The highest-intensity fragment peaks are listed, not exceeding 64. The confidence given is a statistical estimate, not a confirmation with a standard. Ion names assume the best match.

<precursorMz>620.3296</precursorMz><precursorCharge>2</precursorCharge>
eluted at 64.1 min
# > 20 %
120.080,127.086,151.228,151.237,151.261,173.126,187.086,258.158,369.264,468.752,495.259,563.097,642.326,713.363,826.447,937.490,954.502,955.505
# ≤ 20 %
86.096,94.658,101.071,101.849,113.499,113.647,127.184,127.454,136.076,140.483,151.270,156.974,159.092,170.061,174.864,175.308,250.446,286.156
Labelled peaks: y5 (495.259), y6 (642.326), y7 (713.363), y8 (826.447), y9 (954.502), b2 (286.156), y9-18^2+ (468.752), a2 (258.158), immonium L/I (86.096), immonium Q (101.071), immonium F (120.080), immonium W (159.092), y9 isotope (955.505)
ID: VWQIAFGSGFK
Probability correct: 0.50
Runners-up: VWQLAFGSGFK (0.50)
These differ only by I and L, which have the same mass.

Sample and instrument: Organism(s): Arabidopsis thaliana. Enzyme used for proteolysis: trypsin. Fragmentation: HCD; instrument: Orbitrap Eclipse.